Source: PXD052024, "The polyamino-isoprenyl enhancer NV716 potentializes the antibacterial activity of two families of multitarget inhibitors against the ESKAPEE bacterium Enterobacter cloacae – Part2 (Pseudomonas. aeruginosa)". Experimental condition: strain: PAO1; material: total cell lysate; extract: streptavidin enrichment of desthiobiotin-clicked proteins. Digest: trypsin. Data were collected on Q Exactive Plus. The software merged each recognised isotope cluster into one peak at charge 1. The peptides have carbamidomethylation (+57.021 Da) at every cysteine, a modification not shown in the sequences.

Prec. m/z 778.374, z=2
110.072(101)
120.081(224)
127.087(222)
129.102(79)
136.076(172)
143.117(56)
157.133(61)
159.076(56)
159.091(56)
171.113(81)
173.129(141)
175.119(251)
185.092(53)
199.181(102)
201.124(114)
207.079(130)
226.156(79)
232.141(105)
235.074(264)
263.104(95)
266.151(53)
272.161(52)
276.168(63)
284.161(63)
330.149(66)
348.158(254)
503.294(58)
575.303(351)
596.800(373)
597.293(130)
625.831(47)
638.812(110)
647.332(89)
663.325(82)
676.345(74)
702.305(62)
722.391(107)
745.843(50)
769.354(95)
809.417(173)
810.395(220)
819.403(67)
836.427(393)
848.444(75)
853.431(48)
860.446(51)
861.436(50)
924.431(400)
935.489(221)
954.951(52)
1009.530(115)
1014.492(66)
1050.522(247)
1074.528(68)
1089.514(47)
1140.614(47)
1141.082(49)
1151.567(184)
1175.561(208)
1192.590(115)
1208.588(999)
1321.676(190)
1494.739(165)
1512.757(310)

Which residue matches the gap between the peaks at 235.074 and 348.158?
A gap of 113.084 fits leucine or isoleucine (L/I), residue mass 113.084.

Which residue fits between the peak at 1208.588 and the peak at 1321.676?
Gap: 113.088 | Match: leucine or isoleucine (L/I) | Residue mass: 113.084

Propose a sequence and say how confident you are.
M[Oxidation]SIGTDVNFGEITR (99%)

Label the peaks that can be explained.
1208.588	y11
836.427	y7
235.074	b2
348.158	b3
175.119	y1
1050.522	y9
120.081	imm F
935.489	y8
1321.676	y12
1151.567	y10
173.129	internal-SI-CO
207.079	a2
201.124	internal-SI
722.391	y6
171.113	internal-IG
819.403	y7-NH3
330.149	b3-H2O
276.168	y2
284.161	b3-CH4SO
702.305	b7-H2O
143.117	internal-IG-CO
159.076	internal-GT
272.161	internal-IGT